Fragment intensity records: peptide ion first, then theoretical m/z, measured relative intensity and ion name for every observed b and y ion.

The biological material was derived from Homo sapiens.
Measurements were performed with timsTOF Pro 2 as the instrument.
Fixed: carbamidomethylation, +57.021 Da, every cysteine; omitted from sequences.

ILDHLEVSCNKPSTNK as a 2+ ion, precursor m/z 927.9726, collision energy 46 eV
	261.156|450 y2
	479.261|614 b4
	546.288|799 y5
	592.345|508 b5
	721.388|582 b6
	788.426|751 y7
	820.456|1000 b7
	907.488|122 b8
	948.457|344 y8
	1035.489|566 y9
	1134.557|196 y10
	1263.600|296 y11
	1309.657|275 b11
	1376.684|143 y12

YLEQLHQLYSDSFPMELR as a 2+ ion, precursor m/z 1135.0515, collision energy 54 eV
	277.155|257 b2
	288.203|1000 y2
	406.197|423 b3
	534.256|358 b4
	645.339|468 y5
	647.340|607 b5
	784.399|687 b6
	792.407|324 y6
	879.439|253 y7
	912.457|340 b7
	994.466|177 y8
	1025.542|279 b8
	1081.498|374 y9
	1188.605|121 b9
	1244.562|358 y10
	1357.646|366 y11
	1485.704|302 y12
	1624.764|234 b13

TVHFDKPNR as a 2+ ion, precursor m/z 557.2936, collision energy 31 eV
	338.182|721 b3
	386.215|771 y3
	514.310|843 y4
	629.337|729 y5
	776.405|443 y6
	913.464|1000 y7
	1012.532|850 y8

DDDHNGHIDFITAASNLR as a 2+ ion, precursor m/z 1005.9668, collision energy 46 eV
	560.315|754 y5
	597.190|780 b5
	654.211|627 b6
	791.270|687 b7
	845.484|585 y8
	904.354|1000 b8
	992.552|771 y9
	1019.381|237 b9
	1107.579|229 y10
	1380.582|153 b12